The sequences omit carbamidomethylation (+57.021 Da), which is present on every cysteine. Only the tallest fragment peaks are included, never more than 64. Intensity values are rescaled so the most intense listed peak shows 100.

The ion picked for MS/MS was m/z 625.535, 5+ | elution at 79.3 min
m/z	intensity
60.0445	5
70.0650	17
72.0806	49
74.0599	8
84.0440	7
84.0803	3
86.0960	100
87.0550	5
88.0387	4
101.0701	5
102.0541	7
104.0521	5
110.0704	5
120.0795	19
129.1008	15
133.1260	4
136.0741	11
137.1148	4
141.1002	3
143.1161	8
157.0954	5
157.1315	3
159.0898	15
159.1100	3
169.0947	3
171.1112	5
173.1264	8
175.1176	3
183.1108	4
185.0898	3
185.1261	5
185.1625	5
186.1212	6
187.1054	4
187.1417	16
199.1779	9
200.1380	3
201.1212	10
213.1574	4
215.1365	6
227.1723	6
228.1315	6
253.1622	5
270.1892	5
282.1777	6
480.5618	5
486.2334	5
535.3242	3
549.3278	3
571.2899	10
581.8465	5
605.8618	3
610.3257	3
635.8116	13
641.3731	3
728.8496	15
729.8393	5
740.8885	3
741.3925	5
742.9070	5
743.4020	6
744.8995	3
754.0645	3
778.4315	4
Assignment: LRPQDKFLVLATDGLWETMHRQDVVR [probable]
Mods: none
Theoretical neutral mass: 3122.6448 Da
Matched intensity: 64%
Backbone bonds with an ion: 9 of 25
From protein: [Pyruvate dehydrogenase [acetyl-transferring]]-phosphatase 1, mitochondrial (PDP1, Q9P0J1)
Position in protein: 406-431
Measured neutral mass: 3122.639 Da
Stretches of unproven order: L1-R2, P3-D5, K6-V9, T12-L15, T18-V25
Annotated peaks: 70.0650 [imm P], 72.0806 [imm V], 74.0599 [imm T], 84.0440 [imm E-H2O], 84.0803 [imm K-NH3], 86.0960 [imm L/I], 88.0387 [imm D], 101.0701 [imm Q], 102.0541 [imm E], 104.0521 [imm M], 110.0704 [imm H], 120.0795 [imm F], 143.1161 [GL-CO internal], 157.1315 [LA-CO internal], 159.0898 [imm W], 171.1112 [GL internal], 175.1176 [y1], 185.1261 [LA internal], 185.1625 [LV-CO internal], 213.1574 [LV internal], 253.1622 [b2-NH3], 270.1892 [b2], 486.2334 [y11^3], 549.3278 [b9^2], 571.2899 [y9^2], 605.8618 [b10^2], 610.3257 [b5], 635.8116 [y10^2], 641.3731 [b11^2], 728.8496 [y11^2]

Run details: Sampled organism(s): Homo sapiens. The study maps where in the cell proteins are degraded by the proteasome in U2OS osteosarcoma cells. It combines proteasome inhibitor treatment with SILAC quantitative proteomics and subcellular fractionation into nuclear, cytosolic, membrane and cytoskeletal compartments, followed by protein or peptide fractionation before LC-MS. Sample details: strain: U2OS; material: cells; method: SILAC labelling, Q Exactive. Proteolytic enzyme: trypsin. Spectra were acquired by HCD fragmentation.